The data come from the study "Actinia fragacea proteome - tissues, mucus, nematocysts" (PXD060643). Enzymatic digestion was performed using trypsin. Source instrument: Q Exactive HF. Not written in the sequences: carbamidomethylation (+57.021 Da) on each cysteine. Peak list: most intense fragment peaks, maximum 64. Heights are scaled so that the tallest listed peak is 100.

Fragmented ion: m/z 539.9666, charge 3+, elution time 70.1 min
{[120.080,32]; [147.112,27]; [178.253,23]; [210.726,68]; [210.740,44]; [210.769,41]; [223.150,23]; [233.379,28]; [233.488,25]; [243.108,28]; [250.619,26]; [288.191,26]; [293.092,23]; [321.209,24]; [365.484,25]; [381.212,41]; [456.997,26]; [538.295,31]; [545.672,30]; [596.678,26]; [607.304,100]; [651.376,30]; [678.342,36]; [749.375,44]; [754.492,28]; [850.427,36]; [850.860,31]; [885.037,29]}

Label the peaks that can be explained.
y1 (147.11), y3 (381.21), y5 (607.30), y6 (678.34), y7 (749.38), y8 (850.43), b2 (243.11), b5-H2O (538.30), b6-H2O (651.38), imm F (120.08)

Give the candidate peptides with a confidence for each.
QNILSIVTAAPESFK (prob. 99%)

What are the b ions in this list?
b2.

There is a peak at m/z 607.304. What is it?
Assignment for m/z 607.304: y5, i.e. the last 5 residues (PESFK), charge 1+.

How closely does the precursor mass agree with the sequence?
The calculated value is m/z 539.9664, and the resulting error is +0.4 ppm.

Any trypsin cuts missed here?
Missed cleavages: none.